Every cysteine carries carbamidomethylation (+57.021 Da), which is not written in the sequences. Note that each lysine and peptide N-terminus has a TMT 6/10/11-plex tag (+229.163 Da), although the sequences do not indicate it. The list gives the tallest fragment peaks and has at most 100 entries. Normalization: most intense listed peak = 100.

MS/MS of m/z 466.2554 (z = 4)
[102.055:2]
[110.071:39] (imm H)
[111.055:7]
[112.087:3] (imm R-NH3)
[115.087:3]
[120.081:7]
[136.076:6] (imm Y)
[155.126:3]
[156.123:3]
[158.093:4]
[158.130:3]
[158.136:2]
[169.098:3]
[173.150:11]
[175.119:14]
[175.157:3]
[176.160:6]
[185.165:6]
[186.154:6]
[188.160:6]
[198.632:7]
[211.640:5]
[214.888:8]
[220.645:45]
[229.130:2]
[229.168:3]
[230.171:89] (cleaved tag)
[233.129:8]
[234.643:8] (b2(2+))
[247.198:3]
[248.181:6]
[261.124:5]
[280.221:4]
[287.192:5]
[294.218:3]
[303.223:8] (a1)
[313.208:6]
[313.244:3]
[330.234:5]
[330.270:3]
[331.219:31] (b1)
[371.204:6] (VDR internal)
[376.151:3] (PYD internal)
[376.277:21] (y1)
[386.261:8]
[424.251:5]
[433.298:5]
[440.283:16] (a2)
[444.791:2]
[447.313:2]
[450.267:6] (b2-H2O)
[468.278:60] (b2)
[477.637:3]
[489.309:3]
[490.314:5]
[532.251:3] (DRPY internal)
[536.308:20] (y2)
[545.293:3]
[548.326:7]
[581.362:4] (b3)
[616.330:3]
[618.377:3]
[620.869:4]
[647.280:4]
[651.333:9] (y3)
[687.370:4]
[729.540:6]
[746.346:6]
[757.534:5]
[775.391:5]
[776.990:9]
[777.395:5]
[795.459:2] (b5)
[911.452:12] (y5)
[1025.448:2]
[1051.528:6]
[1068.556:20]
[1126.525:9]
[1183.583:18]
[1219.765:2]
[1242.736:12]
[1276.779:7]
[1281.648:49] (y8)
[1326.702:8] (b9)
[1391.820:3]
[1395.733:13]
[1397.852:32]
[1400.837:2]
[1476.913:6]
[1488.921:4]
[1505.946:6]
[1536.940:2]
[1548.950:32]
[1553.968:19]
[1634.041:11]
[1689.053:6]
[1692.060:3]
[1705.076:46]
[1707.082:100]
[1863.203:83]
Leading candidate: THLVDRPYDCK (prob. 99%)
Modified residues: only the fixed ones
Theoretical neutral mass: 1860.9922 Da
Explained intensity: 35%
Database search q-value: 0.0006
Protein: Zinc finger and SCAN domain-containing protein 21 (ZSCAN21, Q9Y5A6)
Location: 326-336
Species: Homo sapiens
Measured neutral mass: 1860.992 Da
Residues whose order the peaks leave open: V4-D5, P7-Y8

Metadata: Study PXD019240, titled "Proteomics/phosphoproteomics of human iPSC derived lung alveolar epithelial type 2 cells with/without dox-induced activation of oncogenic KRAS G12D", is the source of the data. Source organism: Homo sapiens. Conditions of this sample: strain: iPSC line with NKX2-1 GFP and SFTPC tdTomato reporters; material: iPSC-derived alveolar epithelial type 2 cells; genotype: doxycycline-inducible KRAS G12D in AAVS1; extract: whole proteome; tmt mix: doxycycline vs vehicle. The proteins were cleaved with trypsin. Spectrometer: Q Exactive HF-X. Where isotope peaks gave a fragment's charge, it was converted to its singly charged m/z.